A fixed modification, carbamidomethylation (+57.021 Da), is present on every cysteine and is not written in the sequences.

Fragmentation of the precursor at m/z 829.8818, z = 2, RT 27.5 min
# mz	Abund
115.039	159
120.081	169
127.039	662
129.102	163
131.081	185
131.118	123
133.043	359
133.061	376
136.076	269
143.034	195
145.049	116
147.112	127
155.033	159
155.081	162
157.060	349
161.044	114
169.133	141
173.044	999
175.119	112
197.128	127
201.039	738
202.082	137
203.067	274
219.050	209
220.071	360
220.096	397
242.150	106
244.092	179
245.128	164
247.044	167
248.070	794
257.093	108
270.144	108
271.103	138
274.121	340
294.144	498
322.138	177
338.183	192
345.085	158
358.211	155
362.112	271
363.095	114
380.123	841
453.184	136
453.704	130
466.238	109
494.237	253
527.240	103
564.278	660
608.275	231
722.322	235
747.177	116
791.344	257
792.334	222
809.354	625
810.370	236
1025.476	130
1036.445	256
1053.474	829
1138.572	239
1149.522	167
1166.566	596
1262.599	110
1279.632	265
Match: NELHNNSPFLICSN (prob. 0.99)
Formula: C70H107N21O24S
Matched intensity: 52%
Cleavages seen: 11 of 13
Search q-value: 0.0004
Organism: Plasmodium falciparum
Observed mass: 1657.749 Da
Specificity: one end was not made by the enzyme
Stretches of unproven order: N1-E2, L3-H4
Assignments:
- imm F, 120.08
- imm C(cam), 133.04
- y1, 133.06
- y2-H2O, 202.08
- y2-NH3, 203.07
- y2, 220.10
- b2, 244.09
- internal PF, 245.13
- internal CS, 248.07
- internal IC, 274.12
- internal PFL, 358.21
- y3-H2O, 362.11
- y3-NH3, 363.10
- y3, 380.12
- internal HNNS, 453.18
- b8^2, 453.70
- a4, 466.24
- b4, 494.24
- b9^2, 527.24
- b5, 608.28
- b6, 722.32
- b7-H2O, 791.34
- b7-NH3, 792.33
- b7, 809.35
- a9, 1025.48
- b9-NH3, 1036.45
- b9, 1053.47
- b10-NH3, 1149.52
- b10, 1166.57
- b11-NH3, 1262.60
- b11, 1279.63

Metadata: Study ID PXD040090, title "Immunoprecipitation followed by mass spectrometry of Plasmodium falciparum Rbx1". The sample analysed here came from Plasmodium falciparum 3D7. Experimental condition: treatment: Myc-Trap immunoprecipitation; extract: anti-Myc immunoprecipitate eluate. Peptides were generated by digestion with trypsin. Acquisition: HCD on Q Exactive HF.